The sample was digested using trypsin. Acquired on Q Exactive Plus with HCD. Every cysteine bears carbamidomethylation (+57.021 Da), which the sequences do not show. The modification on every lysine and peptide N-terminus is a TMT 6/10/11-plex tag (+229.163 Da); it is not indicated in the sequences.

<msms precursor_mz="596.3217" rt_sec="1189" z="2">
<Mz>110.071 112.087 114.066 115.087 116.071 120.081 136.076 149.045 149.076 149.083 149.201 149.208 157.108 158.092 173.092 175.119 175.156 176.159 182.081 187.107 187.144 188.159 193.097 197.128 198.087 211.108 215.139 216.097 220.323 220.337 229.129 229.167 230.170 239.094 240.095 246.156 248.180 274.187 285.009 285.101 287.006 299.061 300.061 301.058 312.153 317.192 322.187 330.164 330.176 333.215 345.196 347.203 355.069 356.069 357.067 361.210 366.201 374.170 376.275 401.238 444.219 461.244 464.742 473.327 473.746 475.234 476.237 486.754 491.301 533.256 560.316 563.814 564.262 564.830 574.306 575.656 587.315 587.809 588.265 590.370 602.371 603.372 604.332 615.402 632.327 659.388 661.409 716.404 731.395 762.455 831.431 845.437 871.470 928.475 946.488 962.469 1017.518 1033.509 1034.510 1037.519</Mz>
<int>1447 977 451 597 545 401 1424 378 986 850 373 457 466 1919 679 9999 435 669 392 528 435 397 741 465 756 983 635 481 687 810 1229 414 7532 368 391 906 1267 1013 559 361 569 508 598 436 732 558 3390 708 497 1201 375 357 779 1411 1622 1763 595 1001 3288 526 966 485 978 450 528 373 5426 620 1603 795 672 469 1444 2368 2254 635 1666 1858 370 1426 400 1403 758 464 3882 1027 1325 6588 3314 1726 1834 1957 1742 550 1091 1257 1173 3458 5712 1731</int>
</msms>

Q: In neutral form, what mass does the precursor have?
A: Taking the proton mass 1.00728 off the m/z and then multiplying by 2 gives 1190.629 Da.

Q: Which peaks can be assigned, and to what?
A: y1 (175.119) | y2 (246.156) | y3 (347.203) | y4 (461.244) | y5 (560.316) | y6 (659.388) | y7 (716.404) | y8 (831.431) | b1 (361.210) | b2 (476.237) | b3 (533.256) | b4 (632.327) | b5 (731.395) | b6 (845.437) | b7 (946.488) | b8 (1017.518) | y1-H2O (157.108) | y1-NH3 (158.092) | y2-NH3 (229.129) | y3-NH3 (330.176) | y4-NH3 (444.219) | b7-H2O (928.475) | a1 (333.215) | a4 (604.332) | parent-H2O^2 (587.315) | parent-NH3^2 (587.809) | imm(R-NH3) (112.087) | tag ion (230.170)

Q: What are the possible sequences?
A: MDGVVNTAR, probability 99%

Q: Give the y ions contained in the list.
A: y1, y2, y3, y4, y5, y6, y7 and y8.

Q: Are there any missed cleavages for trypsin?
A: There are none.

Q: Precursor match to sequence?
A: m/z (calc) = 596.3213; error = +0.7 ppm.

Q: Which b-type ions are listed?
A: b1, b2, b3, b4, b5, b6, b7 and b8.